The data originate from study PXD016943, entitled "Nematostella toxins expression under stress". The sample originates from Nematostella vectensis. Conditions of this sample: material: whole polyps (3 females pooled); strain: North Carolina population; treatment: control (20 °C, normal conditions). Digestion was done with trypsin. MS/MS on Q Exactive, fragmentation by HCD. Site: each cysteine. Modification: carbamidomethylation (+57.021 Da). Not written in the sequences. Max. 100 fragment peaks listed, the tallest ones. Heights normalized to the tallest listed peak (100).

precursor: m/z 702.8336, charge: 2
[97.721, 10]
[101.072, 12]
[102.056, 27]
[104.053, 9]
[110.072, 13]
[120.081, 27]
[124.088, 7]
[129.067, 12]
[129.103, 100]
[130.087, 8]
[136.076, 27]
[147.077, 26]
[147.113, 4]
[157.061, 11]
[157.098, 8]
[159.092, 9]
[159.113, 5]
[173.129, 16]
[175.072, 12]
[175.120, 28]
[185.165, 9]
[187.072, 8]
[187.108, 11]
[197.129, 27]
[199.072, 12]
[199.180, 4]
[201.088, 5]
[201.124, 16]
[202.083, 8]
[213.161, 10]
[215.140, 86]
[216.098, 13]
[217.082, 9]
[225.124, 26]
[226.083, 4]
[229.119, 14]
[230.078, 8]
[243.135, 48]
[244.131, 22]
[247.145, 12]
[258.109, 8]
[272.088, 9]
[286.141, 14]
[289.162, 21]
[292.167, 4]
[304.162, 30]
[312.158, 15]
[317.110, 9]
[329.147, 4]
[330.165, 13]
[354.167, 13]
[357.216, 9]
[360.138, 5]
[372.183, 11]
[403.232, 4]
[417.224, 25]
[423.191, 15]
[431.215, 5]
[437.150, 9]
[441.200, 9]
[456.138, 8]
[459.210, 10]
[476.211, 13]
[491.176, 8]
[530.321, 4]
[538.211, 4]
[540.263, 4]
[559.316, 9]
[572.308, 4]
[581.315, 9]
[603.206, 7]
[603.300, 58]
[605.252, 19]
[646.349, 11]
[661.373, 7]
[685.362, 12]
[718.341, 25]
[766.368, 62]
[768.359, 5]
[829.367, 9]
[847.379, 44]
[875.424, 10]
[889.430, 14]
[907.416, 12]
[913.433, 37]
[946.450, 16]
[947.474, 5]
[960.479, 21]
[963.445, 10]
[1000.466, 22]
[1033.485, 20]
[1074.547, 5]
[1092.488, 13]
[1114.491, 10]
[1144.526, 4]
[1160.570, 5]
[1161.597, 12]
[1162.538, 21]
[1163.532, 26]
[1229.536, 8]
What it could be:
* ELESVELEGDER (secure)
Chemical formula: C57H93N15O26
Precursor error: +7.8 ppm
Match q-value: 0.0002
From protein: Tropomyosin (NEMVEDRAFT_v1g109978, A7S9G3)
Position in protein: 87-98
Stretches of unproven order: E1-L2, G9-D10
Fragment assignments: 215.14 is a2 | 243.14 is b2 | 847.38 is y7 | 304.16 is y2 | 175.12 is y1 | 102.06 is a1 | 1163.53 is y10 isotope | 225.12 is b2-H2O | 718.34 is y6 | 1162.54 is y10 | 1033.49 is y9 | 605.25 is y5 | 946.45 is y8 | 312.16 is internal LES-H2O | 330.17 is internal LES | 354.17 is b3-H2O | 476.21 is y4 | 372.18 is b3 | 459.21 is b4 | 441.20 is b4-H2O | 829.37 is y7-H2O | 431.22 is a4 | 1144.53 is y10-H2O | 540.26 is b5-H2O